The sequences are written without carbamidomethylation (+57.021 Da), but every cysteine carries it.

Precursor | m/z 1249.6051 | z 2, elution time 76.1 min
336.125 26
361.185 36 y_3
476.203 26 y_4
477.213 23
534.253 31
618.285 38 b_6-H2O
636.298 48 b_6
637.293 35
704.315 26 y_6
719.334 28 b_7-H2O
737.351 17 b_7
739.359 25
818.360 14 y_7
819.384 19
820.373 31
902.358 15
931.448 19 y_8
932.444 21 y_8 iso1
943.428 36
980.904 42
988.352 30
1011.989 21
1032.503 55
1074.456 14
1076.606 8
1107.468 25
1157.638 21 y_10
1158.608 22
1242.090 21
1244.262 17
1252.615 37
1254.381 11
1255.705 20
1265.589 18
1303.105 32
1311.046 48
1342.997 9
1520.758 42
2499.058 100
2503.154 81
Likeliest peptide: GISYSQTQNGAYALILNEVDGER
How sure: probable
Other candidates: none in contention
PTMs: none
Theoretical neutral mass: 2497.2085 Da
Bonds covered: 8 of 22
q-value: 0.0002
Observed mass: 2497.196 Da

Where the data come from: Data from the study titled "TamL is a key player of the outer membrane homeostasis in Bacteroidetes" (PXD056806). The sample was obtained from Flavobacterium johnsoniae. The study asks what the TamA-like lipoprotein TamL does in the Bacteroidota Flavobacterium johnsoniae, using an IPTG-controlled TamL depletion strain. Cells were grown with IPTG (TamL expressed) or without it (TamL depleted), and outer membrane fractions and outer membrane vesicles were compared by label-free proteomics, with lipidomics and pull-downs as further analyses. Experimental condition: medium: CYE medium. The peptides result from digestion with trypsin. The instrument was timsTOF Pro.